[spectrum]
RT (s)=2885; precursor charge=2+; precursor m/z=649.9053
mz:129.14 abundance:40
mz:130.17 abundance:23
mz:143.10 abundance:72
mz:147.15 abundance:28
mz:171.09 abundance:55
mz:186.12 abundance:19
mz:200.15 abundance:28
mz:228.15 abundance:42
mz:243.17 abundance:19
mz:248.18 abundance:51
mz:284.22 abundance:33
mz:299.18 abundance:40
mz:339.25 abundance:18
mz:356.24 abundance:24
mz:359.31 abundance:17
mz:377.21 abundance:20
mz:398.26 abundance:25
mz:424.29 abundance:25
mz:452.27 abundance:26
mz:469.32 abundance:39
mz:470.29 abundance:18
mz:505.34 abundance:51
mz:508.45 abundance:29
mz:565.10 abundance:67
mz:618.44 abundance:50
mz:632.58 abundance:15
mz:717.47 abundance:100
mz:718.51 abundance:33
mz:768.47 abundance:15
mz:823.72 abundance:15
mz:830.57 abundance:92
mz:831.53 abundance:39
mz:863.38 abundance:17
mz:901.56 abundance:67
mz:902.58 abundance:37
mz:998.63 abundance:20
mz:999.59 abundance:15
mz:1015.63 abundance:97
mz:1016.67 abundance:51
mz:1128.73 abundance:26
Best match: GLLNAIVIKETK (confidence 99%)
Chemical formula: C59H107N15O17; Error: -0.7 ppm; Intensity explained: 79%; Bond coverage: 10 of 11; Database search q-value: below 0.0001; Taxon: Homo sapiens; Neutral mass: 1297.796 Da; Order not shown by the fragments: G1-L2
Fragment matches:
ion	m/z
y1	147.15
y2	248.18
y3	377.21
y4	505.34
y5	618.44
y6	717.47
y7	830.57
y8	901.56
y9	1015.63
y9^2	508.45
y10	1128.73
y10^2	565.10
b2	171.09
b3	284.22
b4	398.26
b5	469.32
y1-H2O	129.14
y9-NH3	998.63
b5-NH3	452.27
a2	143.10
y6^2 or y3-H2O	359.31
y6 iso1	718.51
y7 iso1	831.53
y8 iso1	902.58
y9-NH3 iso1	999.59
y9 iso1	1016.67

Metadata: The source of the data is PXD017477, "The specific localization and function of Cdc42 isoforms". The sample was prepared from Homo sapiens. Recorded for this sample: strain: HEK; material: cell lysate; extract: GFP-Trap immunoprecipitation, on-bead trypsin/LysC digest; time: 2 days after transfection. Proteolysis was carried out with trypsin. MS instrument: Orbitrap Fusion | fragmentation: HCD. MS2 resolution: low (0.5 m/z tolerance).